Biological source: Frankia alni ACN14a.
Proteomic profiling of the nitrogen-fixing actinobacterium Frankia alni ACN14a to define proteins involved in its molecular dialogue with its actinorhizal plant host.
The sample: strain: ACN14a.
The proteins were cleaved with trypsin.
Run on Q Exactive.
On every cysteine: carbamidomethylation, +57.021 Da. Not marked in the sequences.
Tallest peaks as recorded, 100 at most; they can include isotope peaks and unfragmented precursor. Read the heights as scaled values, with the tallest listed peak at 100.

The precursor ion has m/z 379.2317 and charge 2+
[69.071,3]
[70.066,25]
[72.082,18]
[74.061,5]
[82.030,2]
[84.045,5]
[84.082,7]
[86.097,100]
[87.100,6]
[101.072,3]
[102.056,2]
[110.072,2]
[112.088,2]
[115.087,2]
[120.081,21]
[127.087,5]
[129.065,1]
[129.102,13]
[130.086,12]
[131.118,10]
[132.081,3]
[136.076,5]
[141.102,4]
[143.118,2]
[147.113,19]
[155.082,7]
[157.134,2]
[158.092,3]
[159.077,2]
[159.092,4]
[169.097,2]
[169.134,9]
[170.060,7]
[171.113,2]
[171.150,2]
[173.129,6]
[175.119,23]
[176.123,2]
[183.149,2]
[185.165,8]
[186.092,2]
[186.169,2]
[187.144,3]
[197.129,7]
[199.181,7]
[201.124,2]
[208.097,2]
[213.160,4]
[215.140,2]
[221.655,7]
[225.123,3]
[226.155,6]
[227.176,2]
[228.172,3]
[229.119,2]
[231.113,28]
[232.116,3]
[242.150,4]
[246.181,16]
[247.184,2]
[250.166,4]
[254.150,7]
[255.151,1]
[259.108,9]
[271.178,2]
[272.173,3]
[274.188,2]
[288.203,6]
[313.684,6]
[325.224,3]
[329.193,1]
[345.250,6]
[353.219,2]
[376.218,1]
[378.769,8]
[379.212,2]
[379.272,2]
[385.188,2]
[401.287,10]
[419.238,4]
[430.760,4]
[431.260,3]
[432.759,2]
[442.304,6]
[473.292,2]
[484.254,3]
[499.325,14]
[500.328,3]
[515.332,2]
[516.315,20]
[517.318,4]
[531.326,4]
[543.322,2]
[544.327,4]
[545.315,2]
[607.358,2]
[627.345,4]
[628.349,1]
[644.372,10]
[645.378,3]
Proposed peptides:
  IAGDILR: 90%
  LAGVELR: 5%
More than one sequence is compatible with the scan.
PTMs: none | Elemental formula: C33H60N10O10 | Precursor error: -0.7 ppm | Matched intensity: 32% | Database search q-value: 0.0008 | Source protein: ATP/GTP binding protein (FRAAL1710, Q0RQ14) | Residues the ladder does not order: A2-G3
Marked peaks, taking the likeliest candidate: 86.097 [imm. L/I], 87.100 [imm. L/I+i], 112.088 [imm. R-17], 157.134 [a2], 158.092 [y1-17], 175.119 [y1], 176.123 [y1+i], 242.150 [b3], 271.178 [y2-17], 288.203 [y2], 313.684 [y6-18^2], 401.287 [y3], 516.315 [y4], 517.318 [y4+i], 627.345 [y6-17], 628.349 [y6-17+i], 644.372 [y6], 645.378 [y6+i]